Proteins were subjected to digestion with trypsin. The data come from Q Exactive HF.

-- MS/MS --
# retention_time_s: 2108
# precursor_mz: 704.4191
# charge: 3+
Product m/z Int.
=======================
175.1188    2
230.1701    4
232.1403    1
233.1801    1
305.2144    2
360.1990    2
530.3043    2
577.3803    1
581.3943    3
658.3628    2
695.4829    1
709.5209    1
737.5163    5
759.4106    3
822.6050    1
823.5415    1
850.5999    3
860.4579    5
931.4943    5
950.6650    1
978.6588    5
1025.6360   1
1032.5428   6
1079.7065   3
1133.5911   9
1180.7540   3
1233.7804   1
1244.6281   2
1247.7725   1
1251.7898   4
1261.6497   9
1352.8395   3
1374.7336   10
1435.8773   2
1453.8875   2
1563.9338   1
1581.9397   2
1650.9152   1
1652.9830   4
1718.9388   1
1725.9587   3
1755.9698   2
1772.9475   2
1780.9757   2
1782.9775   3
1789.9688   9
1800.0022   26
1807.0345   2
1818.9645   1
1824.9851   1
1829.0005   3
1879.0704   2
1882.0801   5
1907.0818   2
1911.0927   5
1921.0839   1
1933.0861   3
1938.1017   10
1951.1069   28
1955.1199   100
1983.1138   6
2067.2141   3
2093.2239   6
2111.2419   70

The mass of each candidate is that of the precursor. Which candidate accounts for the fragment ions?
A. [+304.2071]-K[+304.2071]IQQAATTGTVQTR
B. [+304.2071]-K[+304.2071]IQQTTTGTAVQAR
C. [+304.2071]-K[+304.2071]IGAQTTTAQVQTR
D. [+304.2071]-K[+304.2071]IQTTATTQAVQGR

It's D: [+304.2071]-K[+304.2071]IQTTATTQAVQGR.

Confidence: 0.99
Peak identities:
175.1188	y1
232.1403	y2
305.2144	whole tag
360.1990	y3
530.3043	y5
658.3628	y6
709.5209	a1
737.5163	b1
759.4106	y7
822.6050	a2
850.5999	b2
860.4579	y8
931.4943	y9
950.6650	a3
978.6588	b3
1032.5428	y10
1079.7065	b4
1133.5911	y11
1180.7540	b5
1233.7804	b6-H2O
1244.6281	y12-NH3
1251.7898	b6
1261.6497	y12
1352.8395	b7
1374.7336	y13
1435.8773	b8-H2O
1453.8875	b8
1563.9338	b9-H2O
1581.9397	b9
1652.9830	b10
2111.2419	prec